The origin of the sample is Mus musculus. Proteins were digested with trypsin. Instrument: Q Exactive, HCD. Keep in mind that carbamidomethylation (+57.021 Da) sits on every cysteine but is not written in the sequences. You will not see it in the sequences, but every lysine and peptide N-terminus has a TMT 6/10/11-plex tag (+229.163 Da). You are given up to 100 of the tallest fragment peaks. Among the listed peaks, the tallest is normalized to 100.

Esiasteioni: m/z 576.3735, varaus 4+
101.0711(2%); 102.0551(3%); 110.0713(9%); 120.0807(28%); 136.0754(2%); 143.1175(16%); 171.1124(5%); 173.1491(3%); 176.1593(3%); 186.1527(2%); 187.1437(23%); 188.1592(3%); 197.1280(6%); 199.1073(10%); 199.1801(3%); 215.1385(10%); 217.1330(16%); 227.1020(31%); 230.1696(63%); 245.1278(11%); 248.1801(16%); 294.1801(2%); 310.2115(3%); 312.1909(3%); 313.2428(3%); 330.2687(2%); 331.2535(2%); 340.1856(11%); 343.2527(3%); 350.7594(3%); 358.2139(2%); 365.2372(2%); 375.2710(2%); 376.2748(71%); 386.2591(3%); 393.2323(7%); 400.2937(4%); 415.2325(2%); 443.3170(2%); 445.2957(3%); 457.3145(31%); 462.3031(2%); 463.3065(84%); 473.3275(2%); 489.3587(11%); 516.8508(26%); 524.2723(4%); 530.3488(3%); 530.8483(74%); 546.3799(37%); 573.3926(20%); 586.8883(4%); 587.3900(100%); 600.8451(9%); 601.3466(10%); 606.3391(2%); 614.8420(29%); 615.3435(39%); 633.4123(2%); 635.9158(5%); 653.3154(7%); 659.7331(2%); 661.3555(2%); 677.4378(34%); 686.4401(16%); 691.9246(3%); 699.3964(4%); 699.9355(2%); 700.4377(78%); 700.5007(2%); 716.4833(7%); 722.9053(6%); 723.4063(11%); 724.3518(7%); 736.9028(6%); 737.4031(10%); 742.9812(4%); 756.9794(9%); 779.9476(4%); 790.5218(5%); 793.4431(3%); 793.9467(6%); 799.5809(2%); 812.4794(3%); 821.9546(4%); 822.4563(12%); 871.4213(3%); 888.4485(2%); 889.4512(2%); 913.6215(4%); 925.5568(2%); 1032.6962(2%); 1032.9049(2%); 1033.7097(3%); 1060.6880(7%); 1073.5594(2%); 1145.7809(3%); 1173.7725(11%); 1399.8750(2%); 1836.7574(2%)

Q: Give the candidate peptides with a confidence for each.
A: LKVNFLPEIITLSK
Est. probability: 99%
Other candidates: none

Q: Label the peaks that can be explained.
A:
102.0551  E immonium
120.0807  F immonium
187.1437  int IT-CO
197.1280  int IT-H2O
199.1073  int PE-CO
215.1385  int IT
227.1020  int PE
230.1696  whole tag
340.1856  int LPE
343.2527  b1
350.7594  b2^2+
358.2139  int FLP
376.2748  y1
400.2937  b3^2+
445.2957  y2-H2O
457.3145  b4^2+
463.3065  y2
530.8483  b5^2+
587.3900  b6^2+
635.9158  b7^2+
677.4378  y4
691.9246  b8-NH3^2+
700.4377  b8^2+
756.9794  b9^2+
790.5218  y5
799.5809  b3
913.6215  b4
1032.6962  a5
1060.6880  b5
1145.7809  a6
1173.7725  b6
1399.8750  b8
Likely also present: YMEAFKPFLGIGLK [z=4] - y2 489.3587, b2 524.2723, y3 546.3799, b3 653.3154, y5 716.4833, b4 724.3518, b5 871.4213